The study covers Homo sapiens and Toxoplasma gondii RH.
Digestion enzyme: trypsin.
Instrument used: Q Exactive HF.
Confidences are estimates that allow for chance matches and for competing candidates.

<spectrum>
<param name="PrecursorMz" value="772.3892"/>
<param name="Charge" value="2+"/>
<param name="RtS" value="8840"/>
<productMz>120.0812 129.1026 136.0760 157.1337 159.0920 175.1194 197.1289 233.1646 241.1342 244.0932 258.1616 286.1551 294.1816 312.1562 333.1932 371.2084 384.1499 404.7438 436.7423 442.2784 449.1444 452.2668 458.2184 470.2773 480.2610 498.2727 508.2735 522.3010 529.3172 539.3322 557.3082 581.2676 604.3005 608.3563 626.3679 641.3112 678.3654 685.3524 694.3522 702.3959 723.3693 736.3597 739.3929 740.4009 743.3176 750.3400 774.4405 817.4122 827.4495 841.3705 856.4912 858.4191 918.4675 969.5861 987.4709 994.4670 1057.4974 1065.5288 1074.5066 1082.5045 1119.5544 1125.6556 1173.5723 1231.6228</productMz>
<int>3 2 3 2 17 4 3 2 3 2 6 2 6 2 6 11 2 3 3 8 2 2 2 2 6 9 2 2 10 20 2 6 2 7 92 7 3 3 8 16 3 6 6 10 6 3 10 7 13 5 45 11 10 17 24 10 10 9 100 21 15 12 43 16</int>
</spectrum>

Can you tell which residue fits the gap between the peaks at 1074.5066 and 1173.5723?
Taking the difference yields 99.0657, in agreement with valine (V), residue mass 99.0684.

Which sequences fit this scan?
ALWVSC(+57.02)SNPPVWK (0.99)

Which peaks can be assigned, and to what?
129.1026 y_1-H2O+, 157.1337 a_2+, 159.0920 immonium W, 197.1289 int. PV, 258.1616 int. WV-CO, 286.1551 int. WV, 294.1816 int. PPV, 333.1932 y_2+, 371.2084 b_3+, 449.1444 int. SC(+57.02)SN, 452.2668 b_4-H2O+, 470.2773 b_4+, 480.2610 int. PPVW, 529.3172 y_4+, 557.3082 b_5+, 626.3679 y_5+, 740.4009 y_6+, 827.4495 y_7+, 987.4709 y_8+, 1074.5066 y_9+, 1173.5723 y_10+

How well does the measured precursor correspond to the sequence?
The deviation from the calculated m/z of 772.3899 is -1.0 ppm.